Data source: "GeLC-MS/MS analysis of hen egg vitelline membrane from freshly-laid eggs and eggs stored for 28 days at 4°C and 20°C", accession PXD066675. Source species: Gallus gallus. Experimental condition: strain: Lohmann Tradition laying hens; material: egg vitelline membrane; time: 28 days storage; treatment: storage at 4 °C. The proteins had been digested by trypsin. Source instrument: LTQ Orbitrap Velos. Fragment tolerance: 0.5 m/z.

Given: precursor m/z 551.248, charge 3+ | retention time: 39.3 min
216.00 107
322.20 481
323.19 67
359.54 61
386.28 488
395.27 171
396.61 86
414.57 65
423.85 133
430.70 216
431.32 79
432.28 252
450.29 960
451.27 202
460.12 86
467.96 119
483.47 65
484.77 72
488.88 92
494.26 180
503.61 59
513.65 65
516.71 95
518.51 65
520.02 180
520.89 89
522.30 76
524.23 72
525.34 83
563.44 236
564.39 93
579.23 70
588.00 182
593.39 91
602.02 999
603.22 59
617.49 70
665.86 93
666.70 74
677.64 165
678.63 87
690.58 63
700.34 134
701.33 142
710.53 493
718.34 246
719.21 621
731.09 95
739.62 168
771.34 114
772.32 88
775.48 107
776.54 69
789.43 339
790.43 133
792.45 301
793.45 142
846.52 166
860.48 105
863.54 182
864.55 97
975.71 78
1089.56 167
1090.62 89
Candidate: SQGGGDDTAAN[Deamidated]NIQFR (confidence 0.75); or SQGGGDDTAANN[Deamidated]IQFR (confidence 0.25)
The site of the modification is ambiguous.
Protein: Vitelline membrane outer layer protein 1 (VMO1, P41366)
Marked peaks for the leading candidate: 322.20 y2, 386.28 b9-H2O++, 395.27 b9++, 430.70 b10++, 432.28 y3-H2O or y7++, 450.29 y3, 451.27 y3 M+1, 467.96 y8++, 518.51 y9++, 563.44 y4, 564.39 y4 M+1, 602.02 b13++, 617.49 b7, 665.86 b14++, 690.58 y13++, 700.34 b8-H2O, 701.33 b8-NH3, 718.34 b8, 719.21 y14++, 739.62 b15++, 771.34 b9-H2O, 775.48 y6-NH3, 776.54 y6-NH3 M+1, 789.43 b9, 790.43 b9 M+1, 792.45 y6, 793.45 y6 M+1, 846.52 y7-NH3, 860.48 b10, 863.54 y7, 864.55 y7 M+1, 1089.56 b12, 1090.62 b12 M+1